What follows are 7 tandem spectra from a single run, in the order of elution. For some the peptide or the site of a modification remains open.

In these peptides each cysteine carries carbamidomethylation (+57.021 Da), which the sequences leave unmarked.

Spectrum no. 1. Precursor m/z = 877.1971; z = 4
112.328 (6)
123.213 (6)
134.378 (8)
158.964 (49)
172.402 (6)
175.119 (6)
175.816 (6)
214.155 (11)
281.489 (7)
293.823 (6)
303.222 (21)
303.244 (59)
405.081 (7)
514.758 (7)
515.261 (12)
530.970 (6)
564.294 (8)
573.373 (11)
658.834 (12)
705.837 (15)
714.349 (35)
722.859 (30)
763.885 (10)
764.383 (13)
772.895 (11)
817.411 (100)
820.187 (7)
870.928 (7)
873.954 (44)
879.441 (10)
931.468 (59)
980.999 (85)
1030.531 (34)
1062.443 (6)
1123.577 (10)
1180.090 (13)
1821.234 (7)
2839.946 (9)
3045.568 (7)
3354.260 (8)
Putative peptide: QLVCHGHITVNGQVVDIPSYQCRPGDIVSVR at M+2 (confidence 0.90)
Calculated mass: 3502.7562 Da
Bond coverage: 9 of 30
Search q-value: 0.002
Species: Synechocystis sp.
Peak assignments: 175.12 [y1]; 214.16 [a2]; 514.76 [b9-H2O++]; 515.26 [b14+++]; 564.29 [b10-H2O++]; 573.37 [y5]; 658.83 [b12++]; 714.35 [b13-NH3++]; 722.86 [b13++]; 763.89 [b14-NH3++]; 764.38 [b14-NH3++ M+1]; 817.41 [y14++]; 870.93 [b16-NH3++]; 873.95 [y15++]; 879.44 [b16++]; 931.47 [y16++]; 981.00 [y17++]; 1030.53 [y18++]; 1180.09 [y21++]

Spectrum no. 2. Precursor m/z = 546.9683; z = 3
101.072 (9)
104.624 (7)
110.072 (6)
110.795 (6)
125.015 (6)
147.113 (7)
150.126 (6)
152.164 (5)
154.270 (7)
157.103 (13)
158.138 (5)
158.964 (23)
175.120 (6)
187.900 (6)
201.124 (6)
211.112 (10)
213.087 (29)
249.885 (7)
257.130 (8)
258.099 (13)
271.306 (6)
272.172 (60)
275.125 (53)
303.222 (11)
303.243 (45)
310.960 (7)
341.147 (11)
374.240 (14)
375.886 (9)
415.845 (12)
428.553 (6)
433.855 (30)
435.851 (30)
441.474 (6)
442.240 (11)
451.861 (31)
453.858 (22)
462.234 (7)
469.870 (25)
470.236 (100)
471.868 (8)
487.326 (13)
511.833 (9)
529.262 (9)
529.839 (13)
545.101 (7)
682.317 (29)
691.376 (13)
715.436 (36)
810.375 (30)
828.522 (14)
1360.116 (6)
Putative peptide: RSPEPDQLDLLNLK at M+1 (confidence 0.99)
Calculated mass: 1636.8784 Da
Bond coverage: 7 of 13
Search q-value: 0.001
Species: Synechocystis sp.
Peak assignments: 101.07 [Imm-Q]; 147.11 [y1]; 341.15 [int(PDQ)]; 374.24 [y3]; 442.24 [a4]; 462.23 [b8++]; 470.24 [b4]; 487.33 [y4]; 682.32 [b6]; 715.44 [y6]; 810.38 [b7]; 828.52 [y7]

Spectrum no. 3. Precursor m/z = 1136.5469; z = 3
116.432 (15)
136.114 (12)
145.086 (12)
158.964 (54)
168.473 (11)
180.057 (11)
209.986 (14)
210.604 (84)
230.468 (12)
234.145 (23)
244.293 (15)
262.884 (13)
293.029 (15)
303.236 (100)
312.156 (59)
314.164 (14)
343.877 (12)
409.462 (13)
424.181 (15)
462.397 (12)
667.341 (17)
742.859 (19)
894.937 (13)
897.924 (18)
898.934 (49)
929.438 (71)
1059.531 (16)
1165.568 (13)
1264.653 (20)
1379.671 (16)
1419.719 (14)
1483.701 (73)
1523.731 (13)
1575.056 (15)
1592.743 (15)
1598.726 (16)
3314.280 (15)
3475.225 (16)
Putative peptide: VDTIHTVGVENVDSGSPVDPENTLYQM[Oxidation]ASVSK at M+3 (confidence 0.90)
Calculated mass: 3403.6089 Da
Bond coverage: 10 of 31
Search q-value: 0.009
Species: Synechocystis sp.
Peak assignments: 234.15 [y2]; 312.16 [int(PVD)]; 667.34 [b6]; 894.94 [b18-H2O++]; 897.92 [y16++]; 929.44 [y8]; 1165.57 [b11]; 1264.65 [b12]; 1379.67 [b13]; 1483.70 [y13]; 1523.73 [b15]; 1592.74 [b16-H2O]; 1598.73 [y14]

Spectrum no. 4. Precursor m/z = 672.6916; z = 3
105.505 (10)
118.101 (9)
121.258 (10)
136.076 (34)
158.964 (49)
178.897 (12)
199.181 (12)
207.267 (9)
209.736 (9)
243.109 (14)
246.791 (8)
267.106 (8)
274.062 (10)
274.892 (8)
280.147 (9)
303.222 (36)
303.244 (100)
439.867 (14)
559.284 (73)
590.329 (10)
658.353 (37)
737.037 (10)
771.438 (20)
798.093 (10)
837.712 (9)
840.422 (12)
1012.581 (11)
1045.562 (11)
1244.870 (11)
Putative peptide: NQAEALVNYQLLVPATDR at M+1 (confidence 0.90)
Calculated mass: 2014.0484 Da
Bond coverage: 6 of 17
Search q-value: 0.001
Species: Synechocystis sp.
Peak assignments: 136.08 [Imm-Y]; 243.11 [b2]; 280.15 [y5++]; 559.28 [y5]; 658.35 [y6]; 771.44 [y7]; 840.42 [b8]; 1012.58 [y9]

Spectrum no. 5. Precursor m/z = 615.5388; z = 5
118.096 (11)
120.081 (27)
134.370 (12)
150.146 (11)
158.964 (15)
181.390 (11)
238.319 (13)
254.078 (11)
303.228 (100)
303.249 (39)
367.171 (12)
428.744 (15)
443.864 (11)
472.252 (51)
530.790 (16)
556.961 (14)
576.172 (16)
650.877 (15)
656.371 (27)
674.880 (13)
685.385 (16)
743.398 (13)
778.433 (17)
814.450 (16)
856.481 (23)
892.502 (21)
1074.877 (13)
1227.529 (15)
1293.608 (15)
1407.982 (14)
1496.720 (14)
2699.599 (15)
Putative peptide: LNHHLAGLFGVSSLAWAGHLVHVAIPEAR at M+1 (confidence 0.90)
Calculated mass: 3071.6570 Da
Bond coverage: 8 of 28
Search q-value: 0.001
Species: Synechocystis sp.
Peak assignments: 120.08 [Imm-F]; 428.74 [b8++]; 472.25 [y4]; 530.79 [b10++]; 656.37 [y6]; 685.39 [y13++]; 743.40 [b7]; 778.43 [y14++]; 856.48 [b8]; 892.50 [y8]

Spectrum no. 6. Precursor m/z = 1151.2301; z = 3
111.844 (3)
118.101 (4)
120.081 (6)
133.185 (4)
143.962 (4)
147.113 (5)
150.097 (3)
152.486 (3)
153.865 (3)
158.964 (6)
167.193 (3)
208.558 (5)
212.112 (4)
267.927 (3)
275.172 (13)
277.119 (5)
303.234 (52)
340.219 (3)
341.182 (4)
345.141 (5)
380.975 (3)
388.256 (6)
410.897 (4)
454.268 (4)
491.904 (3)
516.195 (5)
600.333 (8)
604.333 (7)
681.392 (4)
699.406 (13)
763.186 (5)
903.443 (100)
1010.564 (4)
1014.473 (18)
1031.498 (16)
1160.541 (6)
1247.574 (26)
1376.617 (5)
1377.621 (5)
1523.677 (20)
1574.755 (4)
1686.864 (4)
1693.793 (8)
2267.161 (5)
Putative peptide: GTLSLQVTQVDGSTGEIAGIFESEQPSDTDLGAK at M+1 (confidence 0.90)
Calculated mass: 3449.6686 Da
Bond coverage: 14 of 33
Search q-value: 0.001
Species: Synechocystis sp.
Peak assignments: 120.08 [Imm-F]; 147.11 [y1]; 275.17 [y3]; 277.12 [int(FE)]; 341.18 [b4-H2O]; 345.14 [int(SEQ)]; 388.26 [y4]; 454.27 [b5-H2O]; 516.20 [int(PSDTD)]; 600.33 [b6]; 604.33 [y6]; 681.39 [b7-H2O]; 699.41 [b7]; 903.44 [y9]; 1010.56 [b10-NH3]; 1014.47 [y10-NH3]; 1031.50 [y10]; 1160.54 [y11]; 1247.57 [y12]; 1376.62 [y13]; 1377.62 [y13 M+1]; 1523.68 [y14]; 1686.86 [b17]; 1693.79 [y16]

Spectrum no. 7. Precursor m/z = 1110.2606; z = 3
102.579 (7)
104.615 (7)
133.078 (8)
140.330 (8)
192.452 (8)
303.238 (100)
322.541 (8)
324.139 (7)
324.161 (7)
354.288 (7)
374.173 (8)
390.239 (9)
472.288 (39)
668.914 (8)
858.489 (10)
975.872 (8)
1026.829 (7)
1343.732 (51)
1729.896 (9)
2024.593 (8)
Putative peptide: YILAPAGLQVGMTVIAGEEAPFEIGNTLPLSR at M+1 (confidence 0.60)
Peak assignments: 374.17 [int(PFE)]; 390.24 [b3]; 472.29 [y4]; 1343.73 [y12]; 1729.90 [y16]

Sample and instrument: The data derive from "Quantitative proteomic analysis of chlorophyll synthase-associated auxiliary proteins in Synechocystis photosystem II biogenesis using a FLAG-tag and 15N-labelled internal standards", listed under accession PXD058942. The sample was obtained from Synechocystis sp. PCC 6803. Thylakoid membranes solubilized with dodecyl-maltoside and glycol-diosgenin; anti-FLAG immunoaffinity purification of FLAG-ChlG; eluate spiked with 15N-labelled concatenated peptide standard; Lys-C/trypsin digestion; LC-MS/MS on Q Exactive HF. The sample: strain: FLAG-ChlG/ΔchlG/ΔhliC; genotype: FLAG-tagged ChlG, chlG deletion, hliC knockout; material: thylakoid membranes; treatment: high light (300 µmol photons m-2 s-1); time: 2 h high light; medium: BG11; extract: anti-FLAG pulldown of FLAG-ChlG complexes. Protease for the digest: trypsin. The instrument used was Q Exactive HF.